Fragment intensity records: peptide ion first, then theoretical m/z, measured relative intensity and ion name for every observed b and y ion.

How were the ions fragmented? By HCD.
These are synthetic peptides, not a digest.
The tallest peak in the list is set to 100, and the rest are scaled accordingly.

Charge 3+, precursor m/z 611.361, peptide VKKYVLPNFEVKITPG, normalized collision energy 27
173.0921 100 y_2
228.1707 11 b_2
274.1397 11 y_3
366.2444 8 b_6++
414.7707 8 b_7++
445.7527 6 y_8++
471.7922 13 b_8++
515.3188 9 y_5
545.3264 11 b_9++
551.3006 34 y_10++
607.8426 4 y_11++
609.8477 13 b_10++
614.3872 19 y_6
618.3973 10 b_5
659.3819 3 b_11++
723.4294 6 b_12++
731.4814 43 b_6
743.4298 19 y_7
779.9714 6 b_13++
802.9560 12 y_14++
830.4952 57 b_14++
867.0034 4 y_15++
890.4982 14 y_8
942.5771 8 b_8
1004.5411 7 y_9
1101.5939 7 y_10
1218.6881 2 b_10

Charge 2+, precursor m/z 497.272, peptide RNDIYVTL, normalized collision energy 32
132.1019 31 y_1
233.1496 55 y_2
386.1783 23 b_3
431.7245 5 b_7++
499.2623 38 b_4
662.3256 100 b_5
761.3940 64 b_6
862.4418 12 b_7

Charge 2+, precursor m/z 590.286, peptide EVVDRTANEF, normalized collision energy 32
166.0863 40 y_1
229.1183 27 b_2
295.1288 3 y_2
443.2249 4 b_8++
599.3148 4 b_5
700.3624 5 b_6
737.3577 12 y_6
771.3995 9 b_7
852.3846 39 y_7
885.4424 27 b_8
951.4531 100 y_8
1014.4850 19 b_9
1050.5215 4 y_9

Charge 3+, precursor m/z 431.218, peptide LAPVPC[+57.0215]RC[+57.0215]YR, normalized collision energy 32
175.1190 7 y_1
185.1284 8 b_2
407.6760 2 y_5++
456.2024 100 y_6++
498.2129 2 y_3
505.7366 14 y_7++
554.2629 77 y_8++
589.7815 11 y_9++
911.3975 2 y_6

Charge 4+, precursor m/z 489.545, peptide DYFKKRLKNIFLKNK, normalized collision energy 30
147.1128 9 y_1
251.6710 4 y_4++
261.1557 16 y_2
279.0975 10 b_2
325.2052 8 y_5++
389.2507 17 y_3
436.2592 11 b_10+++
467.9733 8 y_11+++
485.2820 100 b_11+++
502.3347 38 y_4
510.6716 16 y_12+++
522.9767 3 b_12+++
540.3217 5 b_8++
559.3582 4 y_9++
559.6944 84 y_13+++
565.6750 4 b_13+++
597.3431 5 b_9++
603.6893 6 b_14+++
614.0488 4 y_14+++
649.4032 17 y_5
653.8851 15 b_10++
701.4563 5 y_11++
727.4194 8 b_11++
783.9614 7 b_12++
848.0089 3 b_13++

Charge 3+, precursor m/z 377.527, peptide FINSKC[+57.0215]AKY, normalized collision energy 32
182.0812 100 y_1
261.1598 17 b_2
271.1256 3 y_4++
310.1761 73 y_2
335.1731 15 y_5++
378.6891 43 y_6++
381.2133 21 y_3
435.7105 60 y_7++
492.2526 16 y_8++
541.2439 95 y_4
669.3389 46 y_5
756.3709 84 y_6
870.4138 48 y_7

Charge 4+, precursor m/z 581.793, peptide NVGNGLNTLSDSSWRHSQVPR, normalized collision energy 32
175.1190 4 y_1
186.1237 68 y_3++
214.1186 17 b_2
271.1401 2 b_3
272.1717 3 y_2
413.8829 1 y_10+++
440.2490 2 y_7++
442.2045 2 b_5
499.2987 1 y_4
518.9305 2 y_13+++
533.2887 3 y_8++
555.2885 2 b_6
576.8047 5 y_9++
586.3307 3 y_5
590.6274 2 y_15+++
620.3207 35 y_10++
628.3221 2 y_16+++
647.3293 4 y_17+++
669.3315 4 b_7
677.8342 20 y_11++
685.3436 1 y_18+++
704.3508 4 y_19+++
717.3506 2 b_20+++
721.3502 100 y_12++
723.3896 3 y_6
770.3792 3 b_8
777.8922 42 y_13++
828.4161 34 y_14++
885.4375 54 y_15++
941.9796 5 y_16++
970.4952 8 b_10

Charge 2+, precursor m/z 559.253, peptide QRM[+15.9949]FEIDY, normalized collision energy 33
182.0812 90 y_1
285.1670 4 b_2
290.1390 4 b_4++
297.1081 56 y_2
354.6603 17 b_5++
410.1922 3 y_3
432.2024 8 b_3
579.2708 16 b_4
708.3134 100 b_5
821.3975 31 b_6
936.4244 29 b_7